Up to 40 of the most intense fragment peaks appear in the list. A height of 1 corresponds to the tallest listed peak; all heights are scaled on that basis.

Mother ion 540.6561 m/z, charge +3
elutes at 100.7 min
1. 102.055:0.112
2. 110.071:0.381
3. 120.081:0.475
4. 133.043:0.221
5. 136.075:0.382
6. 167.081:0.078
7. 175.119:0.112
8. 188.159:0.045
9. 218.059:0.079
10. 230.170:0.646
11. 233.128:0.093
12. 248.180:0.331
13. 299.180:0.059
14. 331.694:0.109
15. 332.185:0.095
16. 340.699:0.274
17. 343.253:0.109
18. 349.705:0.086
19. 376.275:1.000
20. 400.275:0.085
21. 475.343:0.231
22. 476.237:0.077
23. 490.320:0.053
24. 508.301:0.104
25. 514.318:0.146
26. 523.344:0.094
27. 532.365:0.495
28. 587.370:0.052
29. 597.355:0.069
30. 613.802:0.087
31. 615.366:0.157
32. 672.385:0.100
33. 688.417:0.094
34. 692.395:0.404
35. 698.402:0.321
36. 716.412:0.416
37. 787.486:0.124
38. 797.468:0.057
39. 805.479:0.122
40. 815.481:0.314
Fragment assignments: [(376.275, "y1"), (475.343, "y2"), (532.365, "y3"), (692.395, "y4"), (805.479, "y5"), (343.253, "b1"), (400.275, "b2"), (514.318, "b3"), (615.366, "b4"), (716.412, "b5"), (815.481, "b6"), (597.355, "b4-H2O"), (698.402, "b5-H2O"), (797.468, "b6-H2O"), (587.370, "a4"), (688.417, "a5"), (787.486, "a6"), (218.059, "internal C(+57.02)G"), (133.043, "immonium C(cam)"), (230.170, "whole tag")]
Rank 1: (+229.16)-LGNTTVIC(+57.02)GVK(+229.16)
Confidence in the match: 99%
Modified residues: a TMT 6/10/11-plex tag on the N-terminus, carbamidomethylation on C8 and a TMT 6/10/11-plex tag on K11
Molecular formula: C65[13C]8H128N16[15N]2O20S
Matched intensity: 62%
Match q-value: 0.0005
Protein match: Exosome complex component RRP43 (Exosc8, Q9D753)
Organism: Mus musculus
Measured neutral mass: 1618.946 Da
Order taken from the database: none

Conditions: Source organism: Mus musculus. Sample details: material: primary lung fibroblasts; tmt channels: control, hypoosmotic, hyperosmotic, low temperature, high temperature (duplicates) mixed in one run. Protease for the digest: trypsin. Spectra were acquired by HCD fragmentation; the instrument was Q Exactive.